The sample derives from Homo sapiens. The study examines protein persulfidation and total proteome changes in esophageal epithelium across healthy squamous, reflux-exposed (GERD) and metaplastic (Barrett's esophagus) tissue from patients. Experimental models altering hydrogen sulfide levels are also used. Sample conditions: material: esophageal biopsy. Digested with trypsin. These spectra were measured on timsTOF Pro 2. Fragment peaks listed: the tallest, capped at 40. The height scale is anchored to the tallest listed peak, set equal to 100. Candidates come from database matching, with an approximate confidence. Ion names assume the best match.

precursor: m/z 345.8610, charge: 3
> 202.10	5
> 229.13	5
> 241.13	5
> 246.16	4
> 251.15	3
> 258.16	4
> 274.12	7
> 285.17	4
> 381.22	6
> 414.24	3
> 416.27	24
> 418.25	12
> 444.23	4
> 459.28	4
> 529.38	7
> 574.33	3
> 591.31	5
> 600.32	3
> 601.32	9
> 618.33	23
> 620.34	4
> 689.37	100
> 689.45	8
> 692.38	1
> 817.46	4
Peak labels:
  246.16 y2 +AR
  416.27 y4 +AV
  618.33 y5 +W(ox)
  689.37 y6 +A
  817.46 y7 +K
  418.25 b4
  229.13 y2-NH3
  274.12 int. AW(ox)
Leading candidate: AFKAW(ox)AVAR (confidence 90%)
Modifications: oxidation on W5; Molecular formula: C49H74N14O11; Calculated mass: 1034.5661 Da; Precursor error: -4.8 ppm; Intensity explained: 70%; Bond coverage: 5 of 8; Measured neutral mass: 1034.561 Da; Stretches of unproven order: A1-F2, A6-V7, A8-R9